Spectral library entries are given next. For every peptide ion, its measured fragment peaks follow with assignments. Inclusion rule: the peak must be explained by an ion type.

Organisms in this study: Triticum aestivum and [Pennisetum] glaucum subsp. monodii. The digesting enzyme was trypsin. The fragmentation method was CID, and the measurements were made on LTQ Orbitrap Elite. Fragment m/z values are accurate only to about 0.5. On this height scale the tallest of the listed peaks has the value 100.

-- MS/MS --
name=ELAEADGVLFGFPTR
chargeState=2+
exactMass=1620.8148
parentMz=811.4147
837.43  100% = y7
577.32  85% = y5
724.36  65% = y6
373.10  62% = y3
838.44  47% = y7 isotope
767.42  43% = b8-18
993.64  37% = y9
725.38  34% = y6 isotope
520.32  32% = y4
1249.61  31% = b12
578.28  24% = y5 isotope
768.44  23% = b8-18 isotope
1045.42  22% = b10
1250.75  20% = b12 isotope
1179.56  19% = y11
898.50  15% = b9
994.57  14% = y9 isotope
1102.56  13% = b11
1180.48  13% = y11 isotope
1379.53  12% = y13
936.52  10% = y8
707.31  9% = y6-17
374.04  8% = y3 isotope
686.48  8% = b7
Assignment confidence: 0.99